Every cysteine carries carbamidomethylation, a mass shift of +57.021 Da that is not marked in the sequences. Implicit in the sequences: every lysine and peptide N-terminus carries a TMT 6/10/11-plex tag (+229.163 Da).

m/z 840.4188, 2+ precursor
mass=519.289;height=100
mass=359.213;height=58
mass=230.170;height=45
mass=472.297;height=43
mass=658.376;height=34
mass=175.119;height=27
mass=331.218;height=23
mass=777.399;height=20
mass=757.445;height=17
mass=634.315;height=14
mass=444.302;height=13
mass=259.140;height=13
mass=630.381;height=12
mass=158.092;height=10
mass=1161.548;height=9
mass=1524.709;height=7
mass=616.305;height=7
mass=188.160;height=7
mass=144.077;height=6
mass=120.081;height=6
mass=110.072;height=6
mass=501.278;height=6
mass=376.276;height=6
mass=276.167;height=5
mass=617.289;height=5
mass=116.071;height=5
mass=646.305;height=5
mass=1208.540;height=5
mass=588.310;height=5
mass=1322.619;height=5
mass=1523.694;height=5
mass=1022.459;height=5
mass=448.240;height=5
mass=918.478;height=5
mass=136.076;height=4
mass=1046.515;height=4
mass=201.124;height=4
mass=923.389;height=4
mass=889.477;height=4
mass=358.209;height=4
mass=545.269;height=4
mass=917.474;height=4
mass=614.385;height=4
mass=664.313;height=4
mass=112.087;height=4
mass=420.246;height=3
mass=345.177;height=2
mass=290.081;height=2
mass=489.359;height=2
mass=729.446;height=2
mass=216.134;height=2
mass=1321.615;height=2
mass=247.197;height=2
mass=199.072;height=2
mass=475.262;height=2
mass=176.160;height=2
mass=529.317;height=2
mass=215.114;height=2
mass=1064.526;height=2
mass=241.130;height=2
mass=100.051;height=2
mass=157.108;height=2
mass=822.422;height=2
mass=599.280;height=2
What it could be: {"ELWVCEN[Deamidated]GSVTR": "99%"}
PTMs: deamidation on N7 | Formula: C69[13C]4H115N18[15N]O24S | Mass error: +2.5 ppm | Share of listed intensity explained: 79% | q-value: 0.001 | Neutral mass: 1678.823 Da
Explained peaks:
mz,ion
175.119,y1
276.167,y2
519.289,y5
634.315,y6
923.389,y8
1022.459,y9
1208.540,y10
1321.615,y11
359.213,b1
472.297,b2
658.376,b3
757.445,b4
917.474,b5
1046.515,b6
1161.548,b7
157.108,y1-H2O
158.092,y1-NH3
259.140,y2-NH3
358.209,y3-NH3
501.278,y5-H2O
616.305,y6-H2O
617.289,y6-NH3
331.218,a1
444.302,a2
630.381,a3
729.446,a4
889.477,a5
201.124,int VT
290.081,int CE
345.177,int GSVT
112.087,immonium R-NH3
230.170,intact tag

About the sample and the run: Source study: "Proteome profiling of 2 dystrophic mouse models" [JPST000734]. The analysed material came from Mus musculus. The protein sample was treated with trypsin for digestion. Spectra were recorded on Q Exactive using HCD fragmentation.